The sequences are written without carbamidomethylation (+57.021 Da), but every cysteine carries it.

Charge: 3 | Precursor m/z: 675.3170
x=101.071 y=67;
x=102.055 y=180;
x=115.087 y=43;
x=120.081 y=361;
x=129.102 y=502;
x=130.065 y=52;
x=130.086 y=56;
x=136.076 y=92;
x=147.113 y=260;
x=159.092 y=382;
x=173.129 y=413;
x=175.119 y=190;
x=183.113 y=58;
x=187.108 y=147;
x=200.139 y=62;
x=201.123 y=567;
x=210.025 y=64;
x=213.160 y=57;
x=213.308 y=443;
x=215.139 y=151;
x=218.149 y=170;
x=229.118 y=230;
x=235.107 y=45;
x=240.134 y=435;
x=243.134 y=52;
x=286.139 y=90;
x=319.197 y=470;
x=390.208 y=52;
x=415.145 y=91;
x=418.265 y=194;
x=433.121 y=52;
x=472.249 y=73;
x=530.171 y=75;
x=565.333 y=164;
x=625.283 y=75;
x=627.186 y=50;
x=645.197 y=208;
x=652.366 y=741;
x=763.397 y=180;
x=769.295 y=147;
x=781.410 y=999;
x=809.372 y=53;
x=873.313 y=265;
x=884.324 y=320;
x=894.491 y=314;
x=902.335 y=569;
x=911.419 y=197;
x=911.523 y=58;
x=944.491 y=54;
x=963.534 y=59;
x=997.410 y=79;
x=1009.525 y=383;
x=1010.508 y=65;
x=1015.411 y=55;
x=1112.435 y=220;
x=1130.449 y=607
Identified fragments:
147.113  y1+ +K
218.149  y2+ +A
319.197  y3+ +T
418.265  y4+ +V
565.333  y5+ +F
652.366  y6+ +S
781.410  y7+ +E
894.491  y8+ +I
1009.525  y9+ +D
902.335  b8+
1015.411  b9+ +L
1130.449  b10+ +D
129.102  y1-H2O+
130.086  y1-NH3+
200.139  y2-H2O+
201.123  y2-NH3+
763.397  y7-H2O+
240.134  b2-H2O+
769.295  b7-H2O+
884.324  b8-H2O+
997.410  b9-H2O+
1112.435  b10-H2O+
102.055  a1+
215.139  int(IE-CO)
229.118  int(DL)
235.107  int(SF)
243.134  int(IE)
415.145  int(PDSD)
433.121  int(DSDD)
530.171  int(PDSDD)
645.197  int(PDSDDD)
120.081  imm. F
Proposed peptides:
- EKPDSDDDLDIESFVTAK (confident)
Molecular formula: C86H134N20O36; Calculated mass: 2022.9270 Da; Intensity explained: 74%; Bonds covered: 10 of 17; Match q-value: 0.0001; Measured neutral mass: 2022.929 Da

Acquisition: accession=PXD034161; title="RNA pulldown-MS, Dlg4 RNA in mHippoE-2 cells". The sample was obtained from Mus musculus. The study seeks RNA-binding proteins that prefer m6A-modified RNA, using a biotinylated RNA bait from a known m6A site in the Dlg4 (PSD-95) mRNA 3'-UTR. Lysates of a mouse hippocampal cell line were pulled down with m6A-RNA, unmodified A-RNA or no RNA, and the eluates were compared by proteomics. The proteins had been digested by trypsin. Data acquired on Q Exactive HF.